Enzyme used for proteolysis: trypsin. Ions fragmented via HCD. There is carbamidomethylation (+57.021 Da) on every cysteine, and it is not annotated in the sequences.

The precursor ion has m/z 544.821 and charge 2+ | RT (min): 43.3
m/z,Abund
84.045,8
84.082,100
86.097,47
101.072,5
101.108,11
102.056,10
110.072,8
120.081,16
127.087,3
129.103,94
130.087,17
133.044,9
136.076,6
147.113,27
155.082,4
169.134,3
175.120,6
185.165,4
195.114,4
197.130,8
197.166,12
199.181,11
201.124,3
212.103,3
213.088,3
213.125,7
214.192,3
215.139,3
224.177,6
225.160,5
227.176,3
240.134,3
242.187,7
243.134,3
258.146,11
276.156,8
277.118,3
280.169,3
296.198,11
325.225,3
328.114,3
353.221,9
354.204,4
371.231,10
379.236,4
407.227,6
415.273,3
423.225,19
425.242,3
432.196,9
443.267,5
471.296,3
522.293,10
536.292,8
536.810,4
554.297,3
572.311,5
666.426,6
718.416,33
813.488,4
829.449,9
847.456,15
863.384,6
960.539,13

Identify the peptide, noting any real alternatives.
{"KLEPVVFEK": "99%"}

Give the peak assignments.
- Imm-E-H2O, 84.045
- Imm-K-NH3, 84.082
- Imm-L/I, 86.097
- a(1)+, 101.108
- Imm-E, 102.056
- Imm-F, 120.081
- y(1)-H2O+, 129.103
- y(1)-NH3+, 130.087
- y(1)+, 147.113
- internal PV-CO, 169.134
- internal PV, 197.130
- a(2)+, 214.192
- internal LE-CO, 215.139
- b(2)-H2O+, 224.177
- b(2)-NH3+, 225.160
- b(2)+, 242.187
- internal LE, 243.134
- y(2)-H2O+, 258.146
- y(2)+, 276.156
- internal FE, 277.118
- internal PVV, 296.198
- b(3)-H2O+, 353.221
- b(3)-NH3+, 354.204
- b(3)+, 371.231
- y(3)+, 423.225
- internal EPVV, 425.242
- internal PVVF, 443.267
- y(4)+, 522.293
- internal PVVFE, 572.311
- b(6)+, 666.426
- y(6)+, 718.416
- b(7)+, 813.488
- y(7)-H2O+, 829.449
- y(7)+, 847.456
- y(8)+, 960.539

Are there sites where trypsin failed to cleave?
The count is 1, after K1.

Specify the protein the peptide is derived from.
Stromal membrane-associated protein 2 (SMAP2, Q8WU79), residues 152 to 160.

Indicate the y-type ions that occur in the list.
y1, y2, y3, y4, y6, y7 and y8.